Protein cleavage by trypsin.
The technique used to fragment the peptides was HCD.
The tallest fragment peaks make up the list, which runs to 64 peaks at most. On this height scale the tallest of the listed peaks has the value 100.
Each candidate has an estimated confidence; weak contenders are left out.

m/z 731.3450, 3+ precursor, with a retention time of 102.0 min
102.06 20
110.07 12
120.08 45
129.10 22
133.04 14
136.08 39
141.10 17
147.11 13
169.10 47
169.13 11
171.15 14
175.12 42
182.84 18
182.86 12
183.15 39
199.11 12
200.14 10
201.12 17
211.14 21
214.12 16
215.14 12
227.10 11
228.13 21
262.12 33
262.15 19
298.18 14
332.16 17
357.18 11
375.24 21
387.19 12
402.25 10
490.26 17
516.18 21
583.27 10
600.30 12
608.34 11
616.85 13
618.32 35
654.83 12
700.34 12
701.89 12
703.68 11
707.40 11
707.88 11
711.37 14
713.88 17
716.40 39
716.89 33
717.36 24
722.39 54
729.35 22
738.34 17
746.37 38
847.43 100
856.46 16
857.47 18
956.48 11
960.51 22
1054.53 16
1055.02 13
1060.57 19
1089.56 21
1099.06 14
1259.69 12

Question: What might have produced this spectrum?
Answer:
  FNVNLEPEC(+57.02)ELTQQDLSR 99%

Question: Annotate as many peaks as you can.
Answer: 175.12 = y1; 262.15 = y2; 375.24 = y3; 490.26 = y4; 618.32 = y5; 746.37 = y6; 847.43 = y7; 960.51 = y8; 1089.56 = y9; 738.34 = y12(2+); 262.12 = b2; 717.36 = b6; 600.30 = y5-H2O; 729.35 = y6-NH3; 700.34 = b6-NH3; 357.18 = int NLE; 516.18 = int EPEC(+57.02); 102.06 = immonium E; 120.08 = immonium F; 133.04 = immonium C(cam)

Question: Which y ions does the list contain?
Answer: y1, y2, y3, y4, y5, y6, y7, y8, y9 and y12.

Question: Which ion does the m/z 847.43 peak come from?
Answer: mz=847.43; ion=y7; description=the last 7 residues (TQQDLSR), charge 1+

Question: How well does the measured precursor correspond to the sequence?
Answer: Computed m/z 731.3478, giving -3.8 ppm error.

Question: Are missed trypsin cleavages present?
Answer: Zero.